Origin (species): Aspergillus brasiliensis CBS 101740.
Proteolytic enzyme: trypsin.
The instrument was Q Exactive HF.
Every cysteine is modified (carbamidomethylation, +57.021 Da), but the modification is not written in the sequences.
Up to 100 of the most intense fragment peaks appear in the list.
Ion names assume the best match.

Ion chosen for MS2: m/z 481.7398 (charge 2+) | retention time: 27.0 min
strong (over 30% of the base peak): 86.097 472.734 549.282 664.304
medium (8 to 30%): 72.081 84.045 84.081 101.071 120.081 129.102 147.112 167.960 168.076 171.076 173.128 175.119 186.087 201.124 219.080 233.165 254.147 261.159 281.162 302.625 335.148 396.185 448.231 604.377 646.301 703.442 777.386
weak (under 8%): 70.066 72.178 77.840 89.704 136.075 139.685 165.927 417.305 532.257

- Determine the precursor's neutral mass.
  Computed: 961.465 Da. Method: (m/z − 1.00728) × 2.

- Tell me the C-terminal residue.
  Arginine [R].

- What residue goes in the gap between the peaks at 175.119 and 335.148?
  The peaks are 160.029 apart, matching cysteine (C) with carbamidomethylation with residue mass 160.031.

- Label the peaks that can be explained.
  y1 +R 175.119; y2 +C 335.148; y3 +L 448.231; y4 +T 549.282; y5 +D 664.304; y6 +L 777.386; b2 +QG 186.087; y4-NH3 532.257; y5-H2O 646.301; b2-H2O 168.076; b3-H2O 281.162; b4-H2O 396.185; a1 101.071; p-H2O++ 472.734; Imm-Q-NH3 84.045; Imm-L/I 86.097

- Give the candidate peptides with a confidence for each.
  * QGLDTLCR [firm]